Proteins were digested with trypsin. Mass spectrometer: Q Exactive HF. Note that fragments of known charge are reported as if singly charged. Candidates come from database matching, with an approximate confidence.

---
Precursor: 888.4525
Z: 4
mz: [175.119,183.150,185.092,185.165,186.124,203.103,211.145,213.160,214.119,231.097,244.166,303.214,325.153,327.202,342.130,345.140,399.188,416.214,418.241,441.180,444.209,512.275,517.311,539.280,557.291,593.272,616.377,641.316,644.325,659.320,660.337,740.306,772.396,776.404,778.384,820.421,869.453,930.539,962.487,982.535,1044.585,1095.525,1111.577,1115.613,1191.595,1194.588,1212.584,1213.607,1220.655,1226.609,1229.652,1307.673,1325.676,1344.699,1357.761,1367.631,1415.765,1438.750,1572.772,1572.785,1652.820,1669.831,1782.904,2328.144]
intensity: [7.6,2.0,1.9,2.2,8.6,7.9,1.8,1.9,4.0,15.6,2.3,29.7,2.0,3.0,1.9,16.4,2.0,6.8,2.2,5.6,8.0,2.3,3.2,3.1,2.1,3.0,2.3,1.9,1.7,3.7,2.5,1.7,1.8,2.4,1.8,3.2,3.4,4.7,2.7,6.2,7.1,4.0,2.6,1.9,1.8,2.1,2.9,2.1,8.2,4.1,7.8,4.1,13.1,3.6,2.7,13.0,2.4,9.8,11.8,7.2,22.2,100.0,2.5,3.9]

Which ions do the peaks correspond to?
175.119 (y1 +R) | 303.214 (y2 +K) | 418.241 (y3 +D) | 517.311 (y4 +V) | 616.377 (y5 +V) | 930.539 (y8 +SNL) | 1044.585 (y9 +N) | 1115.613 (y10 +A) | 1229.652 (y11 +N) | 1344.699 (y12 +D) | 1572.785 (y14 +PM) | 1669.831 (y15 +P) | 1782.904 (y16 +I) | 2328.144 (y21) | 231.097 (b2 +TE) | 345.140 (b3 +N) | 444.209 (b4 +V) | 557.291 (b5 +L) | 778.384 (y14-NH3 2+) | 1652.820 (y15-NH3) | 1212.584 (y22-NH3 2+) | 539.280 (b5-H2O) | 1095.525 (b20-NH3 2+) | 203.103 (a2) | 416.214 (a4) | 183.150 (internal PL-CO) | 185.165 (internal VL-CO) | 186.124 (internal NV-CO) | 211.145 (internal PL) | 213.160 (internal VL) | 214.119 (internal NV) | 327.202 (internal NVL) | 342.130 (internal DEP) | 441.180 (internal PPMD)

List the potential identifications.
TENVLVDEPLIHASSYIPPMDNANSNLVVDKR
Confidence: 0.99

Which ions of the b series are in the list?
b2, b3, b4 and b5.

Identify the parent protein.
Kinectin 1 (Ktn1, A0A8C2MDD5), residues 218 to 249.

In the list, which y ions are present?
y1, y2, y3, y4, y5, y8, y9, y10, y11, y12, y14, y15, y16 and y21.

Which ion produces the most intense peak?
m/z 1669.831 represents y15, namely the last 15 residues (PPMDNANSNLVVDKR), charge 1+.